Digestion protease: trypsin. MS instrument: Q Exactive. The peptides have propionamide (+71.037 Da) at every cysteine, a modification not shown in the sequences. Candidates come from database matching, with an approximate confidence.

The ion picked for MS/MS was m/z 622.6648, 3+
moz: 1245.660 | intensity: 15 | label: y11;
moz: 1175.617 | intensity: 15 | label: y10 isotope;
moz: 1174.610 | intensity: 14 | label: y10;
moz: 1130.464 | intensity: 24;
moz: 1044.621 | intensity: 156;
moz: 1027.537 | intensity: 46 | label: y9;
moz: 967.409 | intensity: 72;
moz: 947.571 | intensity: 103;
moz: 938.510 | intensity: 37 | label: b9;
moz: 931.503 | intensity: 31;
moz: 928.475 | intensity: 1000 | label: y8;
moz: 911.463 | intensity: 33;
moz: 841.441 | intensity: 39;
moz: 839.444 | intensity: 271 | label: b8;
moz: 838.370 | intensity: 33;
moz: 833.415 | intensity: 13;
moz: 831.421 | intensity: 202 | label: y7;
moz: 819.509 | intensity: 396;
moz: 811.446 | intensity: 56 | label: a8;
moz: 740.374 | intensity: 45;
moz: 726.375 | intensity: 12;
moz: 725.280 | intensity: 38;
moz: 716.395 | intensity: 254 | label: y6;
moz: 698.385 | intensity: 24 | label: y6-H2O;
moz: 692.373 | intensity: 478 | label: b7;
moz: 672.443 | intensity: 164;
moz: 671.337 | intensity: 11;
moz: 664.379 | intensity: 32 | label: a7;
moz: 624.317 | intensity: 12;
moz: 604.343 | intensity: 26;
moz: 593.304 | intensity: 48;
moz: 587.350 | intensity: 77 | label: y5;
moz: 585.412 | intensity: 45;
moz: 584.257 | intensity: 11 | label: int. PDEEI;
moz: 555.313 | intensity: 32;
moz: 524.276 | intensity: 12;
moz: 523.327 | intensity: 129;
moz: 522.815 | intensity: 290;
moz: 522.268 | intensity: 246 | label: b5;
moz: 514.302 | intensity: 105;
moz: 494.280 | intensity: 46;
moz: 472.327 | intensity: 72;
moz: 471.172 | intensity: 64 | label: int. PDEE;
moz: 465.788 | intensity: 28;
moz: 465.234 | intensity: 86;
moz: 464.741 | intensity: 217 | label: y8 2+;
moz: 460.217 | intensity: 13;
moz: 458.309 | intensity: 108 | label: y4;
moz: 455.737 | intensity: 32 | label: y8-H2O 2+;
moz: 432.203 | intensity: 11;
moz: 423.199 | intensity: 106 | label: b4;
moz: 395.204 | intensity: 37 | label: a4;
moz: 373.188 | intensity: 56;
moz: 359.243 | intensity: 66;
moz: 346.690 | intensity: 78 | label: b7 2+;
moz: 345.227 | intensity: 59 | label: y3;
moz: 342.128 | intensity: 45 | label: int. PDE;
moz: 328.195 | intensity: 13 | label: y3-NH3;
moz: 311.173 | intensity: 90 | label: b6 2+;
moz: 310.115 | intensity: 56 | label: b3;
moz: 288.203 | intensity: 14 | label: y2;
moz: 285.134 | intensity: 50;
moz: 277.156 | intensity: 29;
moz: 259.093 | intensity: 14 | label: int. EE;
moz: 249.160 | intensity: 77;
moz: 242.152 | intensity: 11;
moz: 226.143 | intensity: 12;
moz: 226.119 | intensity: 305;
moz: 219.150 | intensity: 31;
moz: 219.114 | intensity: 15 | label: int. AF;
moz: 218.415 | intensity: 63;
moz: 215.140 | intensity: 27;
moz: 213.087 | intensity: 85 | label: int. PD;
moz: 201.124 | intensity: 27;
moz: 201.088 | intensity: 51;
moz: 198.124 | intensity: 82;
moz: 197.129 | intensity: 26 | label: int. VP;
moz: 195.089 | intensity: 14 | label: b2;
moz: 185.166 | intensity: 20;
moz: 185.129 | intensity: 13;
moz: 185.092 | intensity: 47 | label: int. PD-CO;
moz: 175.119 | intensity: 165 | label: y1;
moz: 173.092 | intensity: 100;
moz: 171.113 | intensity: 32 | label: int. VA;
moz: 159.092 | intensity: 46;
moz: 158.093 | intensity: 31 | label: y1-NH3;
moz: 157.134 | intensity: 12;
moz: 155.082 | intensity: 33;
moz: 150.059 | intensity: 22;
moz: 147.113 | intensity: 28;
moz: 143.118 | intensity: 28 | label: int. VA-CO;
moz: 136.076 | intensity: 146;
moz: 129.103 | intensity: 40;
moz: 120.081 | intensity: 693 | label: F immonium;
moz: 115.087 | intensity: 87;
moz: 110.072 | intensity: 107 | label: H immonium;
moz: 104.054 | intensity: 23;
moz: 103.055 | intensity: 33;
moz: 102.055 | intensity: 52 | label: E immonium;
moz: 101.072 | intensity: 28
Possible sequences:
- HGDIVVAFVPDEEIGLR | 99%
Mods: none; Chemical formula: C84H132N22O26; Calculated monoisotopic mass: 1864.9683 Da; Mass error: +2.3 ppm; Matched intensity: 58%; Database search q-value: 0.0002; Neutral mass: 1864.973 Da
Looks chimeric with: AEPQFSIIALR, charge 2, m/z 622.85; its peaks: b2 201.088, y3 359.243, y4 472.327, y5 585.412, y6 672.443, y7 819.509, y8 947.571, y9 1044.621